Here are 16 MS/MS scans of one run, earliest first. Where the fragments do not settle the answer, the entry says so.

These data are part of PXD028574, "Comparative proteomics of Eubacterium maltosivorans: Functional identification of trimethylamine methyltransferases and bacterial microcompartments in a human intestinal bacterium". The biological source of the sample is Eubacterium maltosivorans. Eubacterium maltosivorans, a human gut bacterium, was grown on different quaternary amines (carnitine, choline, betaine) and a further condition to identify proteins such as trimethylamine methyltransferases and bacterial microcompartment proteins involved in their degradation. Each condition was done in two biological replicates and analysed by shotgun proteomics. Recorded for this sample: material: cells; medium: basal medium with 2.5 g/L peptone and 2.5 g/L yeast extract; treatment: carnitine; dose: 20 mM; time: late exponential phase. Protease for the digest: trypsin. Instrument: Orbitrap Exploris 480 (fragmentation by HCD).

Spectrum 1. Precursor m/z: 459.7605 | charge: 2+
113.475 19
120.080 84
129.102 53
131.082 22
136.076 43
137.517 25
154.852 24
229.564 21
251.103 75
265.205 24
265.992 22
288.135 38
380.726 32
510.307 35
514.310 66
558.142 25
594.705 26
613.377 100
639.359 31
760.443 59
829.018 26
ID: GTFVNRPK [90%]
Elemental formula: C41H67N13O11
Theoretical neutral mass: 917.5083 Da
Precursor error: -2.0 ppm
Peak assignments:
mz,ion
120.080,imm F
129.102,y1-18
131.082,a2
288.135,b3-18
380.726,y6^2
514.310,y4
613.377,y5
760.443,y6

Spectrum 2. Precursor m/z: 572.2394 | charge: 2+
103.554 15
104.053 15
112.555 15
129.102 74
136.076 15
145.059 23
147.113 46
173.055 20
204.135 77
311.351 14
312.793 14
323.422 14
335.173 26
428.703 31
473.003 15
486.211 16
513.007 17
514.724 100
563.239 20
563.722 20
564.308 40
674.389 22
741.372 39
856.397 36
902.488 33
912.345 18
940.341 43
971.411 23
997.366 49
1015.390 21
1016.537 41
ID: DGDDSRYMGK [99%]
Elemental formula: C45H70N14O19S
Theoretical neutral mass: 1142.4662 Da
Precursor error: -1.7 ppm
Peak assignments:
mz,ion
104.053,imm M
129.102,y1-18
136.076,imm Y
145.059,a2
147.113,y1
173.055,b2
204.135,y2
335.173,y3
428.703,y7^2
486.211,y8^2
514.724,y9^2
563.239,parent-18^2
563.722,parent-17^2
741.372,y6
856.397,y7
912.345,a8
940.341,b8
971.411,y8
997.366,b9

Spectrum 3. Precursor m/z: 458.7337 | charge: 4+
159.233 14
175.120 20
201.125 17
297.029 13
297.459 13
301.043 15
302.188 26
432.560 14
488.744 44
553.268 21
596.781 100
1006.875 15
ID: ENILAVSEEEDSRGKR [90%]
Elemental formula: C74H126N24O30
Theoretical neutral mass: 1830.9072 Da
Precursor error: -0.8 ppm
Peak assignments:
mz,ion
175.120,y1
302.188,y5^2
488.744,y8^2
553.268,y9^2
596.781,y10^2

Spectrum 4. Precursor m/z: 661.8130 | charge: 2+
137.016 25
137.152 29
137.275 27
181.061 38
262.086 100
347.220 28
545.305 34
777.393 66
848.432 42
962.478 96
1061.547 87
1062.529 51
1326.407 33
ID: NM[+15.9949]VNATMEGLAR [90%]
Elemental formula: C52H91N17O19S2
Theoretical neutral mass: 1321.6119 Da
Precursor error: -0.3 ppm
Peak assignments:
mz,ion
262.086,b2
545.305,y5
777.393,y7
848.432,y8
962.478,y9
1061.547,y10

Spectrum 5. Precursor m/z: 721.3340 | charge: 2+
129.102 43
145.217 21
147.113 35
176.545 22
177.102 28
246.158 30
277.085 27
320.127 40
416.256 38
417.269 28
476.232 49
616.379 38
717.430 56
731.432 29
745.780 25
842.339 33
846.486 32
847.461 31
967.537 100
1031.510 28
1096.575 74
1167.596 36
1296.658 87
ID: GFDEM[+15.9949]ETTVGIAR [90%]
Elemental formula: C60H96N16O23S
Theoretical neutral mass: 1440.6555 Da
Precursor error: -1.4 ppm
Peak assignments:
mz,ion
177.102,a2
246.158,y2
320.127,b3
416.256,y4
616.379,y6
717.430,y7
846.486,y8

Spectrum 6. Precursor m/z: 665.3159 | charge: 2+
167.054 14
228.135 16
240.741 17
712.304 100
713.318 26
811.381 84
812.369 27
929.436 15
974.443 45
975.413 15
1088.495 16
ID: AGLNYVSCSPYR [90%]
Elemental formula: C58H88N16O18S
Theoretical neutral mass: 1328.6183 Da
Precursor error: -0.8 ppm
Peak assignments:
mz,ion
228.135,internal-LN
712.304,y6
811.381,y7
974.443,y8
975.413,b10-17
1088.495,y9

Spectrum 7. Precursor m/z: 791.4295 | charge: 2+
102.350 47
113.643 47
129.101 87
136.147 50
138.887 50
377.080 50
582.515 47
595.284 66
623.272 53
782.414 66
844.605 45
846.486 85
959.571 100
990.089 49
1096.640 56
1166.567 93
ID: ADLDAHLTLTDVAVK [90%]
Elemental formula: C69H116N18O24
Theoretical neutral mass: 1580.8410 Da
Precursor error: +2.2 ppm
Peak assignments:
mz,ion
129.101,y1-18
595.284,a6
623.272,b6
782.414,parent-18^2
846.486,y8
959.571,y9
1096.640,y10
1166.567,b11

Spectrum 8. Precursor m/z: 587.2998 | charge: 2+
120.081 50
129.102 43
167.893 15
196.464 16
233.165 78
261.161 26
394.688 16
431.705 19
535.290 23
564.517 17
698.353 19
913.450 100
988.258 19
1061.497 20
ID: LFSQYSLGMK [90%]
Elemental formula: C54H84N12O15S
Theoretical neutral mass: 1172.5900 Da
Precursor error: -4.2 ppm
Peak assignments:
mz,ion
120.081,imm F
129.102,y1-18
233.165,a2
261.161,b2
535.290,y5
698.353,y6
913.450,y8

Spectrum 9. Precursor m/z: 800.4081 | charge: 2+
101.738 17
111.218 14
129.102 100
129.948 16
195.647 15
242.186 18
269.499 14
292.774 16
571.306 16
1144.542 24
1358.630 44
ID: LKDVDIYEQWYK [90%]
Elemental formula: C76H110N16O22
Theoretical neutral mass: 1598.7981 Da
Precursor error: +2.2 ppm
Peak assignments:
mz,ion
129.102,y1-18
242.186,b2
571.306,b5
1144.542,y8
1358.630,y10

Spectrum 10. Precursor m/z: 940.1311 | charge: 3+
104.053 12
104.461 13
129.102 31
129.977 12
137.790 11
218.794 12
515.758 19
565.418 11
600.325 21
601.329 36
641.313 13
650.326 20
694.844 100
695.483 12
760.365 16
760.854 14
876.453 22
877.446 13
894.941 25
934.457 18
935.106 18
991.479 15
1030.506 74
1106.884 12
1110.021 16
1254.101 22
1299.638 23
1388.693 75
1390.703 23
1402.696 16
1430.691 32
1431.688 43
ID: LRAQMPFGEPTAMPGDKDFQPLSER [90%]
Elemental formula: C123H192N34O38S2
Theoretical neutral mass: 2817.3578 Da
Precursor error: +4.8 ppm
Peak assignments:
mz,ion
104.053,imm M
515.758,b9^2
600.325,b5
601.329,y5
641.313,b12-18^2
650.326,b12^2
694.844,y12^2
760.365,y13^2
876.453,y7
894.941,y16^2
934.457,parent-17^3
991.479,y8
1030.506,b9
1110.021,y20^2
1299.638,b12
1388.693,y12
1402.696,a13
1430.691,b13
1431.688,b13 13C

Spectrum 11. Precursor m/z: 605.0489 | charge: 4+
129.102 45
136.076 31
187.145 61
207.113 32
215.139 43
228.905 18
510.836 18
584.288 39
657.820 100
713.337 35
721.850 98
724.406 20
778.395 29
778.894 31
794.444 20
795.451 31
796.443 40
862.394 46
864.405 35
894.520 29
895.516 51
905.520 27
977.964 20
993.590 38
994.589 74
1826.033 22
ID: AYKTPEGDIQFFRPMENFAR [90%]
Elemental formula: C110H161N29O31S
Theoretical neutral mass: 2416.1634 Da
Precursor error: +1.3 ppm
Peak assignments:
mz,ion
136.076,imm Y
207.113,a2
584.288,y9^2
657.820,y10^2
713.337,y11-17^2
721.850,y11^2
778.395,y12^2
778.894,y12^2 13C
862.394,b8
864.405,y7

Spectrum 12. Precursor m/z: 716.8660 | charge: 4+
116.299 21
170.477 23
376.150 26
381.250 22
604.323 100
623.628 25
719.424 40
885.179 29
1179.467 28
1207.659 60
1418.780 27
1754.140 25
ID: MQFIHENYDPVLAVPYDIPVKGYR [60%]
Peak assignments:
mz,ion
376.150,internal-YDP
381.250,internal-PVLA
604.323,y10^2
719.424,y6
1207.659,y10

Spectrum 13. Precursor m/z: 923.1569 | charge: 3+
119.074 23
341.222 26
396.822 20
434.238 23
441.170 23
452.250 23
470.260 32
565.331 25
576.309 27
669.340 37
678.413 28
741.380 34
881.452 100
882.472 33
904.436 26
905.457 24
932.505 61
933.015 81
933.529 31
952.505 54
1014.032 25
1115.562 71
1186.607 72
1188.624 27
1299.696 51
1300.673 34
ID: VLQEAEAYPGPSLIIAYAPCINHGIK [90%]
Elemental formula: C127H199N31O36S
Theoretical neutral mass: 2766.4415 Da
Precursor error: +2.7 ppm
Peak assignments:
mz,ion
341.222,b3
452.250,b4-18
470.260,b4
565.331,internal-PGPSLI
741.380,b7
881.452,y8
904.436,b8
932.505,y18^2
933.015,y18^2 13C
952.505,y9
1014.032,y19^2
1115.562,y10
1186.607,y11
1299.696,y12

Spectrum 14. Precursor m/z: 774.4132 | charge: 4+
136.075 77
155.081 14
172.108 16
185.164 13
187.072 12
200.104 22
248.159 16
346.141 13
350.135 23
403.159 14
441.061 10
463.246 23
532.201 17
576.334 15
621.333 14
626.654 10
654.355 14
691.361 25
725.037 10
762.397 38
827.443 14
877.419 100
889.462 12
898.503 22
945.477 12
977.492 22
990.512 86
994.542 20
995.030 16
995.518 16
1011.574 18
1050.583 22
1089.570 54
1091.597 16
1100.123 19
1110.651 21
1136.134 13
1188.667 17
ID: QAYGEYLAVLAEKNKDIVVLDADLSGATK [90%]
Elemental formula: C138H224N34O46
Theoretical neutral mass: 3093.6234 Da
Precursor error: +0.1 ppm
Peak assignments:
mz,ion
136.075,imm Y
172.108,a2
187.072,internal-GE
200.104,b2
248.159,y2
346.141,b3-17
350.135,internal-YGE
403.159,b4-17
463.246,y5
532.201,b5-17
576.334,y6
691.361,y7
762.397,y8
877.419,y9
945.477,b17-17^2
977.492,b9-18
990.512,y10
994.542,b18-18^2
995.030,b18-17^2
1050.583,y20^2
1089.570,y11
1091.597,y21-17^2
1100.123,y21^2
1188.667,y12

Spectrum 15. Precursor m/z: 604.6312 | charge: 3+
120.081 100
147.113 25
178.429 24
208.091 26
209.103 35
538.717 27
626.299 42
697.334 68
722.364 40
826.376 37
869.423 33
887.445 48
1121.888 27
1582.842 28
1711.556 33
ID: AHPLFSSFVEAAMNYK [90%]
Elemental formula: C84H122N20O23S
Theoretical neutral mass: 1810.8712 Da
Precursor error: +0.3 ppm
Peak assignments:
mz,ion
120.081,imm F
147.113,y1
209.103,b2
626.299,y5
697.334,y6
722.364,b7-18
826.376,y7
869.423,b8-18
887.445,b8

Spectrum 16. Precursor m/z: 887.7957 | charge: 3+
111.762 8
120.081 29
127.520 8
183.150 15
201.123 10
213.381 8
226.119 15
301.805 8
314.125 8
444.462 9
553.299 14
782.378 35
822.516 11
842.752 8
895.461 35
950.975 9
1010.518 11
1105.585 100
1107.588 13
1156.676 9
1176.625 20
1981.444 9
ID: DLPQLSNLELFSQAPLIDLDTYR [60%]
Peak assignments:
mz,ion
120.081,imm F
201.123,a2
226.119,internal-PQ
553.299,y9^2
782.378,y6
895.461,y7
1010.518,b9
1105.585,y9
1176.625,y10